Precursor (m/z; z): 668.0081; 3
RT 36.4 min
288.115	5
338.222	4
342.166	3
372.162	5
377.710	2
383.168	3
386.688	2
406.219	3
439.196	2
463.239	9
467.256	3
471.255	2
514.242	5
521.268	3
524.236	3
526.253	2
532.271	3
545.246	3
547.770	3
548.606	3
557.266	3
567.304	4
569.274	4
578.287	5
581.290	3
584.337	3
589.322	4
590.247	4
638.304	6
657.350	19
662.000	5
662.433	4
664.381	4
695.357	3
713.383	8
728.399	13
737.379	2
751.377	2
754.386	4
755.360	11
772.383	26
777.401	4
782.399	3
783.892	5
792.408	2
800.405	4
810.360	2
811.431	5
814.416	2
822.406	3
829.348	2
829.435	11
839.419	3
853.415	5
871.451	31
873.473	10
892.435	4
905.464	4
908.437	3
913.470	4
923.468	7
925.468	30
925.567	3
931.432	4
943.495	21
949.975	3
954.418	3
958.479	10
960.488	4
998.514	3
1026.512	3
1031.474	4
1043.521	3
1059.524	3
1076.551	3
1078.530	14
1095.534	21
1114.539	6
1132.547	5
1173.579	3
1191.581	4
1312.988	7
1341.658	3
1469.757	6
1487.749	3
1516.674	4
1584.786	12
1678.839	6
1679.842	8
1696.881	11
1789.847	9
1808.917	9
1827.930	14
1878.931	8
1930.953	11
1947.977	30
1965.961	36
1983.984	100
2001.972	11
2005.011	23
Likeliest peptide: unidentified
Observed mass: 2001.002 Da

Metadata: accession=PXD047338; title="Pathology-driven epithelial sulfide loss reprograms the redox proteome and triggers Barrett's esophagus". Organism of origin: Homo sapiens. Biopsies lysed in HEN buffer with NBF-Cl; persulfidated proteins enriched (dimedone-based switch) or total proteome after methanol/chloroform precipitation; trypsin digestion, HLB desalting; nanoLC C18 gradient, timsTOF Pro 2 PASEF DDA; PEAKS Online. Experimental condition: material: esophageal biopsy. Proteolysis was carried out with trypsin. MS used: timsTOF Pro 2.